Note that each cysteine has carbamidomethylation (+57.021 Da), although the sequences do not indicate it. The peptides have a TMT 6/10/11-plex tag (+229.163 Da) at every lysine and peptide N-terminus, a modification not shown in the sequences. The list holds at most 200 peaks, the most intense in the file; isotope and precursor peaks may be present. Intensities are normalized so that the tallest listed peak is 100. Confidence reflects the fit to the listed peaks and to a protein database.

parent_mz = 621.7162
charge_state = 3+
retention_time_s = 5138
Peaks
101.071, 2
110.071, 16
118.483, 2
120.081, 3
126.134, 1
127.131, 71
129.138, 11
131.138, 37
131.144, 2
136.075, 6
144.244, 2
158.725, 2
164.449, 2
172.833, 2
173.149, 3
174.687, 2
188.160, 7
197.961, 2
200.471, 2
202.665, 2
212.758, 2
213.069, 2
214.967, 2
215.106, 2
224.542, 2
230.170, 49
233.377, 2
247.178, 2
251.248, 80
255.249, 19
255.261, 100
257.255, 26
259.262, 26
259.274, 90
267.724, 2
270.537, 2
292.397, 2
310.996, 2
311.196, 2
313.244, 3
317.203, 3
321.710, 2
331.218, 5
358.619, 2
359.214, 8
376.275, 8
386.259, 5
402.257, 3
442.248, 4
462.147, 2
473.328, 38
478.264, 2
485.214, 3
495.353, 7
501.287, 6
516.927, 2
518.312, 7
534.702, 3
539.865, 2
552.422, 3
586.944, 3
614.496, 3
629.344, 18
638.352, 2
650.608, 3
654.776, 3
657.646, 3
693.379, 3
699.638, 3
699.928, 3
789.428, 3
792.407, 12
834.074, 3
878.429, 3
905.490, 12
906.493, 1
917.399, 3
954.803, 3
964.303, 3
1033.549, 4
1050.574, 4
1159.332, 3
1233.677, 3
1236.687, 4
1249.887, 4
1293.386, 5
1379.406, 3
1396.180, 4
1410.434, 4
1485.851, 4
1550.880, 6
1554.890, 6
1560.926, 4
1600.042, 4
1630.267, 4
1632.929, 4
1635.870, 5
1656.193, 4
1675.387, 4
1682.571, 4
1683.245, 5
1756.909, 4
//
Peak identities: 101.071 -> imm Q, 126.134 -> reporter ion, 127.131 -> reporter ion, 129.138 -> reporter ion, 131.138 -> reporter ion, 131.144 -> reporter ion, 136.075 -> imm Y, 230.170 -> tag ion, 331.218 -> a1, 359.214 -> b1, 376.275 -> y1, 402.257 -> a2, 473.328 -> y2, 501.287 -> b3, 629.344 -> b4, 792.407 -> b5, 905.490 -> b6, 906.493 -> b6 13C, 1033.549 -> b7
Possible peptides:
- EAAQYLQKPK	99%
PTMs: only the fixed ones
Elemental formula: C77[13C]12H146N17[15N]3O22
Bond coverage: 8 of 9
Neutral mass: 1862.127 Da

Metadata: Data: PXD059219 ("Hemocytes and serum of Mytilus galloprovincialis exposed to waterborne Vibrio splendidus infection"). Sample organism: Mytilus galloprovincialis. Experimental condition: run type: fraction series; material: hemocytes; tmt mix: 5 control and 5 Vibrio splendidus infected pools; fraction: high pH fraction 6. Proteolysis: trypsin. Instrument | LTQ Orbitrap Elite.